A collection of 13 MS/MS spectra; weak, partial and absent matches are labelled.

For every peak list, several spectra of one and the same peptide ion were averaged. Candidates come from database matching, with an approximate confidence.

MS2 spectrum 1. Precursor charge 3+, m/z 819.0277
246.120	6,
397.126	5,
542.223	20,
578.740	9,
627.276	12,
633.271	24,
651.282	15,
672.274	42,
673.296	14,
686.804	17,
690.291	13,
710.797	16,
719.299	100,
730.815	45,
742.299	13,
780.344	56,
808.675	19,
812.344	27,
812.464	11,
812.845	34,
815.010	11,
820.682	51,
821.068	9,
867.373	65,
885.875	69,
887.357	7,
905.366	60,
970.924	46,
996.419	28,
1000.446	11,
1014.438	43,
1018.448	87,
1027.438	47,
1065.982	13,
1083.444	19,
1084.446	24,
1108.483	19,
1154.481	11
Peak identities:
633.271 y5
780.344 y6
867.373 y7
996.419 y8
1083.444 y9
542.223 y9++
1154.481 y10
719.299 y13++
1027.438 y18++
627.276 b5
742.299 b6
905.366 b7
1018.448 b8
887.357 b7-H2O
1000.446 b8-H2O
246.120 a2
1084.446 y9 isotope
Top hit: SWQPQDYLPDAASESFDDEVR, probability 99%

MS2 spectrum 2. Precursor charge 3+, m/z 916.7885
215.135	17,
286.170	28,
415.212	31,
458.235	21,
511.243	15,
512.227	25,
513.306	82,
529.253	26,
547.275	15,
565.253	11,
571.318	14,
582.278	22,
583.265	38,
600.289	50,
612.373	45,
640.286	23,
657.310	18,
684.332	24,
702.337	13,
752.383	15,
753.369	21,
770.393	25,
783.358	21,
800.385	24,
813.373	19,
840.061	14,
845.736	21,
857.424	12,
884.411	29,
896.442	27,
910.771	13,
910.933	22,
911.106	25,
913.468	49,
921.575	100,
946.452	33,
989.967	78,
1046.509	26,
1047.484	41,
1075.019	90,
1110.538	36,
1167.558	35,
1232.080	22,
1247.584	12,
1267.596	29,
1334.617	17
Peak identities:
547.275 y6
684.332 y7
813.373 y8
884.411 y9
1247.584 y12
1334.617 y13
910.933 y17++
946.452 y18++
989.967 y19++
1046.509 y20++
1075.019 y21++
1110.538 y22++
1167.558 y23++
1232.080 y24++
1267.596 y25++
215.135 b2
286.170 b3
415.212 b4
529.253 b5
600.289 b6
657.310 b7
770.393 b8
857.424 b9
511.243 b5-H2O
512.227 b5-NH3
582.278 b6-H2O
583.265 b6-NH3
640.286 b7-NH3
752.383 b8-H2O
753.369 b8-NH3
910.771 precursor-H2O+++
911.106 precursor-NH3+++
Top hit: TLAENAGLSAMEIISSLYAEHASGNAK, probability 99%

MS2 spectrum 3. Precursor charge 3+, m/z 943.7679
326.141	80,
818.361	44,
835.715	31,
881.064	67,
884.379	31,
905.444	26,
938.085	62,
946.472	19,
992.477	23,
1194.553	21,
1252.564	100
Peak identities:
905.444 y8
992.477 y9
1194.553 y11
1252.564 y23++
881.064 y24+++
326.141 b3
818.361 b15++
938.085 precursor-NH3+++
Top hit: TSHPTTESNQTQHSVMASSMGTEKPR, probability 60%

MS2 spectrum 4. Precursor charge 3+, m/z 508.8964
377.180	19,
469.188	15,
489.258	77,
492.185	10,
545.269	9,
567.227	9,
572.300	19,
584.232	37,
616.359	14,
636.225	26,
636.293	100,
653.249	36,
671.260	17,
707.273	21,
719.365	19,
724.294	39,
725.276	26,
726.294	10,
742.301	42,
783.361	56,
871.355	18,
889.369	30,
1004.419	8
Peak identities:
489.258 y5
636.293 y6
783.361 y7
584.232 b6
671.260 b7
742.301 b8
889.369 b9
572.300 y6-CH4SO
719.365 y7-CH4SO
653.249 b7-H2O
724.294 b8-H2O
725.276 b8-NH3
871.355 b9-H2O
Top hit: QHSSSGSAFM(+15.99)IGDGK, probability 90%

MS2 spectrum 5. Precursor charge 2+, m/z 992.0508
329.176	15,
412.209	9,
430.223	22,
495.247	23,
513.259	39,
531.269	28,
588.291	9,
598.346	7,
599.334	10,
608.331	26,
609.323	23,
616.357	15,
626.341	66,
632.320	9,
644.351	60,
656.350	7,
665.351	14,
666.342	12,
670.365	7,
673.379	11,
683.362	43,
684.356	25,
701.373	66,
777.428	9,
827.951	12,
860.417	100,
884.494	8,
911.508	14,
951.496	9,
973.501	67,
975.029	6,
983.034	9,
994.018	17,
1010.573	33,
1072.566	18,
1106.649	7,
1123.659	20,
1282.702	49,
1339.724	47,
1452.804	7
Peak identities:
860.417 y7
973.501 y8
1072.566 y9
1282.702 y11
1339.724 y12
670.365 y12++
1452.804 y13
777.428 y14++
827.951 y15++
884.494 y16++
329.176 b3
430.223 b4
531.269 b5
644.351 b6
701.373 b7
911.508 b9
1010.573 b10
1123.659 b11
412.209 b4-H2O
513.259 b5-H2O
626.341 b6-H2O
683.362 b7-H2O
616.357 a6
673.379 a7
983.034 precursor-H2O++
684.356 b7-H2O isotope
Top hit: TNITTLGPLVLPMSEQLR, probability 99%

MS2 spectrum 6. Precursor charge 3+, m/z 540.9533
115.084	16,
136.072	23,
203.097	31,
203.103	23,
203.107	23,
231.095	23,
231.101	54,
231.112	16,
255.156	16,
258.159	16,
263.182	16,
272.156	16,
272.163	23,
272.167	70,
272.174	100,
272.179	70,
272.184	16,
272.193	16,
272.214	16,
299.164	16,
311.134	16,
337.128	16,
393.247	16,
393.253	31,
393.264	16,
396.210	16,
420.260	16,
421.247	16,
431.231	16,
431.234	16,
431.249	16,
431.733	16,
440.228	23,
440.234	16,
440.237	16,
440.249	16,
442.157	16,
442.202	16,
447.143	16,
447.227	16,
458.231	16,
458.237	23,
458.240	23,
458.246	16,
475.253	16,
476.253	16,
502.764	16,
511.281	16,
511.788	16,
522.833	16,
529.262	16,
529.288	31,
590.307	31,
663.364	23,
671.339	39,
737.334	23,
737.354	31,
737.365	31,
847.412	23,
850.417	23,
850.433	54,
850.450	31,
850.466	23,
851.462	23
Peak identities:
272.174 y2
458.237 y4
529.262 y5
671.339 y7
440.228 y4-H2O
511.281 y5-H2O
420.260 b4-H2O
421.247 b4-NH3
663.364 b6-NH3
Top hit: QPLVNQQAAAAAADPR, probability 90%

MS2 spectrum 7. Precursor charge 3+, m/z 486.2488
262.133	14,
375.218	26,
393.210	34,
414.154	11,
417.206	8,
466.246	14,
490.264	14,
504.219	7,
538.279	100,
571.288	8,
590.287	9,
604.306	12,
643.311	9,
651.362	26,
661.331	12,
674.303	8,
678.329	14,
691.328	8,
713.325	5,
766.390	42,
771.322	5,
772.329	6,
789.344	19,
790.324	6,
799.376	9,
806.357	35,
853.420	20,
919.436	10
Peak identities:
262.133 y2
375.218 y3
538.279 y4
651.362 y5
766.390 y6
853.420 y7
678.329 y11++
393.210 b3
490.264 b4
604.306 b5
691.328 b6
806.357 b7
919.436 b8
674.303 b6-NH3
789.344 b7-NH3
414.154 PNSD internal
Top hit: TKYPNSDIYLDK, probability 99%
Protein: Sucrose synthase 1 (SH-1, P04712)
Taxon: Zea mays

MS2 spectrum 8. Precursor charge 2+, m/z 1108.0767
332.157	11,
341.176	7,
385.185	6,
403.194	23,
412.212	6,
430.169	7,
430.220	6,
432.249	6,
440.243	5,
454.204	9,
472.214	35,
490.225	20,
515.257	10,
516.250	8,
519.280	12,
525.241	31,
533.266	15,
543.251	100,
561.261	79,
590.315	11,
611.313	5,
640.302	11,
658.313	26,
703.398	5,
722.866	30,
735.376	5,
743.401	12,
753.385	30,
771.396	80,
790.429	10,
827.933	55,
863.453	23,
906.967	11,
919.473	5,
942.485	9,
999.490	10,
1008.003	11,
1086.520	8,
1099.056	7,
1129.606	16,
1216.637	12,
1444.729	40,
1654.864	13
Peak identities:
432.249 y4
519.280 y5
590.315 y6
703.398 y7
790.429 y8
919.473 y9
1129.606 y11
1216.637 y12
1444.729 y14
722.866 y14++
1654.864 y16
827.933 y16++
863.453 y17++
906.967 y18++
942.485 y19++
1008.003 y20++
332.157 b3
403.194 b4
490.225 b5
561.261 b6
658.313 b7
771.396 b8
999.490 b10
1086.520 b11
385.185 b4-H2O
472.214 b5-H2O
543.251 b6-H2O
640.302 b7-H2O
753.385 b8-H2O
533.266 a6
743.401 a8
1099.056 precursor-H2O++
Top hit: SIMASAPIPMSPLESLASSAVR, probability 99%

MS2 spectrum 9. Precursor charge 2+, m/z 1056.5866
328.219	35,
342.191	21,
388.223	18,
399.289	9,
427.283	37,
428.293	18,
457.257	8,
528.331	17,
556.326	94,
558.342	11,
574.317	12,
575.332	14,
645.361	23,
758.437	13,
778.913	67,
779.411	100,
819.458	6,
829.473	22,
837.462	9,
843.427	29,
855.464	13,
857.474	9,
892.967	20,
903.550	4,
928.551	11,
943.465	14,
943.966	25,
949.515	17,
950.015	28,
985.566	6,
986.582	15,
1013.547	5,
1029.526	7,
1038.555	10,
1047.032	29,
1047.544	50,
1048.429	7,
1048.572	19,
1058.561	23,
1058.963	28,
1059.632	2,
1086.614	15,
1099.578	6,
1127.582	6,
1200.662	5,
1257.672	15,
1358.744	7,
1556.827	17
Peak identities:
388.223 y4
574.317 y6
645.361 y7
758.437 y8
829.473 y9
928.551 y10
985.566 y11
1086.614 y12
1200.662 y13
1257.672 y14
1358.744 y15
1556.827 y17
778.913 y17++
843.427 y18++
892.967 y19++
949.515 y20++
328.219 b3
427.283 b4
556.326 b5
855.464 b8
1127.582 b11
837.462 b8-H2O
399.289 a4
528.331 a5
1099.578 a11
1047.544 precursor-H2O++
428.293 b4 isotope
779.411 y17++ isotope
950.015 y20++ isotope
Top hit: TILVEPTTGNTGVAIASVAAAR, probability 99%

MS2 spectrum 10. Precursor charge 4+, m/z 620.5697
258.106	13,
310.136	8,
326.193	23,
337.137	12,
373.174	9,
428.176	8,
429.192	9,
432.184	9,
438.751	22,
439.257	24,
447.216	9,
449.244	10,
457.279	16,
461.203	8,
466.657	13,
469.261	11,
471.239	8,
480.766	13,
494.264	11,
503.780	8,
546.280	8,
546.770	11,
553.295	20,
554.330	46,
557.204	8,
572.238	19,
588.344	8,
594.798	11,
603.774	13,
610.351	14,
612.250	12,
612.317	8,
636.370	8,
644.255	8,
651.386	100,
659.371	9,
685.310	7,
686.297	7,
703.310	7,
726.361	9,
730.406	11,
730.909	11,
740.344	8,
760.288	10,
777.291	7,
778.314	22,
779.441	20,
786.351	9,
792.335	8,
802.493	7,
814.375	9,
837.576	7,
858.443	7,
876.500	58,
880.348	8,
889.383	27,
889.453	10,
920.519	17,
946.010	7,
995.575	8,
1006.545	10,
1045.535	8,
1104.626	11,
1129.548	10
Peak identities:
457.279 y4
554.330 y5
651.386 y6
326.193 y6++
779.441 y7
876.500 y8
438.751 y8++
1104.626 y10
730.406 y13++
461.203 b4
703.310 b6
889.383 b8
494.264 y9-H2O++
572.238 b5-H2O
685.310 b6-H2O
814.375 b7-H2O
429.192 ELEG internal
471.239 EIVE internal
439.257 y8++ isotope
730.909 y13++ isotope
Top hit: SMLEELEGMLEIVEPQPPGKPR, probability 90%

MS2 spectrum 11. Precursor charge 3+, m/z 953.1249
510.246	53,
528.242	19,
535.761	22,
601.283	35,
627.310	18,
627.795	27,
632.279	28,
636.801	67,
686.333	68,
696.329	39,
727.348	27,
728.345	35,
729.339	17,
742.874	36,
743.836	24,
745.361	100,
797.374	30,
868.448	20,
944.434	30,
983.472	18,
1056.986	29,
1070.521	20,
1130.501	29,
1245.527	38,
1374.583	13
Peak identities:
510.246 y4
696.329 y5
797.374 y6
944.434 y7
1130.501 y9
1245.527 y10
743.836 y12++
1056.986 y18++
632.279 b6
745.361 b7
1070.521 b10
528.242 y8-H2O++
727.348 b7-H2O
627.310 PVEMAV internal
Top hit: QTSSDLLPVEMAVLQDGEFTWFTDK, probability 90%

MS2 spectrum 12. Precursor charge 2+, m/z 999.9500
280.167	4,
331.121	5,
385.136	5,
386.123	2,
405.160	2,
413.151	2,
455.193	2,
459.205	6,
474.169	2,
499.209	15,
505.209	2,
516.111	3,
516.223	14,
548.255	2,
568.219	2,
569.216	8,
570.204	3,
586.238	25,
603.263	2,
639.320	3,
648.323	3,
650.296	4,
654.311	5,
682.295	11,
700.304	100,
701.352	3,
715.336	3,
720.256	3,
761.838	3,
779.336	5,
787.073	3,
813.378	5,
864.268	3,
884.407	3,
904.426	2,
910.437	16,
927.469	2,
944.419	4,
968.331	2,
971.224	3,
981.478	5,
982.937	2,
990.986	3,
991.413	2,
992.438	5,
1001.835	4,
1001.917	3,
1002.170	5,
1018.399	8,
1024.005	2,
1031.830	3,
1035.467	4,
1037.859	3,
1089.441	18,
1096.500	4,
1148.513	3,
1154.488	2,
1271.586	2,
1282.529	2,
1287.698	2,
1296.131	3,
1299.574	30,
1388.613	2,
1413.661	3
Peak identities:
459.205 y4
516.223 y5
603.263 y6
700.304 y7
813.378 y8
910.437 y9
981.478 y10
1413.661 y14
331.121 b4
499.209 b6
586.238 b7
1018.399 b11
1089.441 b12
1299.574 b14
682.295 y7-H2O
568.219 b7-H2O
569.216 b7-NH3
1282.529 b14-NH3
1271.586 a14
991.413 precursor-NH3++
385.136 GPDD internal
Top hit: SN(+0.98)GAPASPN(+0.98)GYAPLPSGPDDI, probability 99%

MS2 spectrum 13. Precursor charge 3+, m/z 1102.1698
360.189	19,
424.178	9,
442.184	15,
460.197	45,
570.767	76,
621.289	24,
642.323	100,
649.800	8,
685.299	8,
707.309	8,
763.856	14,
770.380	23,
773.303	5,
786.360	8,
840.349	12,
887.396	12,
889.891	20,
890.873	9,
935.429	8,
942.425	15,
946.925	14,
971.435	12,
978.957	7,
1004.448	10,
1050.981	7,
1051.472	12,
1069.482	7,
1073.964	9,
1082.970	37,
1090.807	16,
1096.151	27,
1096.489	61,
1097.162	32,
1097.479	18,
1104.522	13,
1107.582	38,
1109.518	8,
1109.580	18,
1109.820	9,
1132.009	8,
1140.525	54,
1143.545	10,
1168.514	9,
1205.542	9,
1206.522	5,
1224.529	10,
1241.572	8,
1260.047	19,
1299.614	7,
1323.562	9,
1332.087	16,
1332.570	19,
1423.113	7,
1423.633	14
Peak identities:
360.189 y3
642.323 y6
770.380 y8
942.425 y10
1140.525 y12
570.767 y12++
1241.572 y13
621.289 y13++
649.800 y14++
707.309 y15++
763.856 y16++
1260.047 y27++
1423.113 y30++
460.197 b5
685.299 b7
786.360 b8
971.435 b11
1205.542 b13
1224.529 y13-NH3
442.184 b5-H2O
1332.570 b15-NH3
1096.151 precursor-H2O+++
1096.489 precursor-NH3+++
1423.633 y30++ isotope
Top hit: SSN(+0.98)GLPQTGGASFGSSNEVLDGTPTGDGAPGQGQR, probability 90%

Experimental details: Organism(s): Zea mays. Fragmented by CID.